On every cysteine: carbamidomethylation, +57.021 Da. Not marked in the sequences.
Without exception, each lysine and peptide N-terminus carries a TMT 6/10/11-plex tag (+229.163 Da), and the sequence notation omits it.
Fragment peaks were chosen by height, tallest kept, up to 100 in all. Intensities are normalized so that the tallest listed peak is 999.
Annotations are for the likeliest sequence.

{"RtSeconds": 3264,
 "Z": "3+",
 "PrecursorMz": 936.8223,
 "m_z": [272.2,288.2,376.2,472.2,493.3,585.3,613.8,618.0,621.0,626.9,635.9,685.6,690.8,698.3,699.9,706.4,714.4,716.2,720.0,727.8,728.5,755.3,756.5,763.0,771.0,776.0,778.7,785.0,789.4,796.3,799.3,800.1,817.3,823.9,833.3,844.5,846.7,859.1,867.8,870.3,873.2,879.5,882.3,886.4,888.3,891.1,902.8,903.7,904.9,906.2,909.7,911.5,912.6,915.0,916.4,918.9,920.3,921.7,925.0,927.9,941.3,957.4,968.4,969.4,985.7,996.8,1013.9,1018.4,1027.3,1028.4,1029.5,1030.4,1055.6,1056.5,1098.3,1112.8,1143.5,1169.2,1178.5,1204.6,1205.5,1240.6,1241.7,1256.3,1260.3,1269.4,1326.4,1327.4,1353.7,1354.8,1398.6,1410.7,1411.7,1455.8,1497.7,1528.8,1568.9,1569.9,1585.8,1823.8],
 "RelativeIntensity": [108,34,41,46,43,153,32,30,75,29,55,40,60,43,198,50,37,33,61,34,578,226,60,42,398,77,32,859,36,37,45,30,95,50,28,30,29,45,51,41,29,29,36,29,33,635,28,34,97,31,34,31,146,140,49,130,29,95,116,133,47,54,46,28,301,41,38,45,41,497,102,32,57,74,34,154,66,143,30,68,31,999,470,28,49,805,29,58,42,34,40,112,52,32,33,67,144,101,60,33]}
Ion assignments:
- y2+ +PR, 272.2
- y4+ +AE, 472.2
- y7+ +GII, 755.3
- y8+ +W, 941.3
- y9+ +S, 1028.4
- y10+ +D, 1143.5
- y11+ +P, 1240.6
- y12+ +L, 1353.7
- y13+ +G, 1410.7
- y17+, 1823.8
- y17++, 912.6
- y19++ +PA, 996.8
- b4+, 716.2
- b5+ +T, 817.3
- b7+ +PA, 985.7
- b11+, 1398.6
- b11++, 699.9
- b12+ +G, 1455.8
- b12++, 728.5
- b13+ +L, 1568.9
- b13++, 785.0
- b15++ +PD, 891.1
- b19++, 1112.8
- b20++ +I, 1169.2
- b21++ +A, 1204.6
- b22++ +E, 1269.4
- y9+ iso1, 1029.5
- y11+ iso1, 1241.7
- y12+ iso1, 1354.8
- y13+ iso1, 1411.7
- b13+ iso1, 1569.9
Possible sequences: {"RESNTPAPSTQGLPDSWGIIAEPR": "99%"}
Modified residues: only the fixed ones
Chemical formula: C119[13C]4H195N34[15N]O40
Matched intensity: 66%
Bond coverage: 14 of 23
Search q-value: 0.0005
From protein: Insulin receptor substrate 4 (IRS4, O14654)
Location: 929-952
Organism: Homo sapiens
Residues whose order the peaks leave open: R1-N4, P6-A7, P8-Q11, G18-I19, P23-R24

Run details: This sample is of Homo sapiens origin. Sample details: material: cells (streptavidin-enriched proximity-labeled proteins); genotype: doxycycline-inducible AT1R-APEX overexpression; extract: biotin-streptavidin enrichment; method: TMT multiplexed labeling, Orbitrap. Enzyme used for proteolysis: trypsin. The peptide ions were fragmented by CID. The fragment scans are low resolution (about ±0.5 m/z).